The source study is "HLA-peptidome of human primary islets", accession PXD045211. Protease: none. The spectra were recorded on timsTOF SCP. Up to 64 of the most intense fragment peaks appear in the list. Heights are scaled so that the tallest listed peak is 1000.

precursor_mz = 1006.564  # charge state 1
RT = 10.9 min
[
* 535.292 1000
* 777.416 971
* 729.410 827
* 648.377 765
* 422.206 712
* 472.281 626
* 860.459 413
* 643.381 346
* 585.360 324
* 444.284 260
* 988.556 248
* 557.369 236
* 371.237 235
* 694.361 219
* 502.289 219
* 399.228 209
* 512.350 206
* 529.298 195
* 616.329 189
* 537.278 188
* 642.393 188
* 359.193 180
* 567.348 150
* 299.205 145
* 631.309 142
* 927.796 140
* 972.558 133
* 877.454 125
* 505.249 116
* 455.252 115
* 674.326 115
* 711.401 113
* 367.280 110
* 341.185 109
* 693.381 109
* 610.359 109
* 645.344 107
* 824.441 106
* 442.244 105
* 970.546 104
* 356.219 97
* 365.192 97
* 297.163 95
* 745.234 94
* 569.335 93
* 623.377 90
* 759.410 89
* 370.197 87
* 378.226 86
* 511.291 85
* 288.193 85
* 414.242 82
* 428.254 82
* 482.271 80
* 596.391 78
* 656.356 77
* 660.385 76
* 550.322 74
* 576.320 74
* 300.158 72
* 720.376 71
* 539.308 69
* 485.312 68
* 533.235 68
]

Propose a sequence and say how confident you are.
- TKELIGSMK, confident

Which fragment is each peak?
365.192  y(3)
422.206  y(4)
535.292  y(5)
648.377  y(6)
777.416  y(7)
359.193  b(3)
472.281  b(4)
585.360  b(5)
642.393  b(6)
729.410  b(7)
860.459  b(8)
759.410  y(7)-H2O
455.252  b(4)-NH3
567.348  b(5)-H2O
711.401  b(7)-H2O
444.284  a(4)
557.369  a(5)
988.556  prec-H2O
356.219  int ELI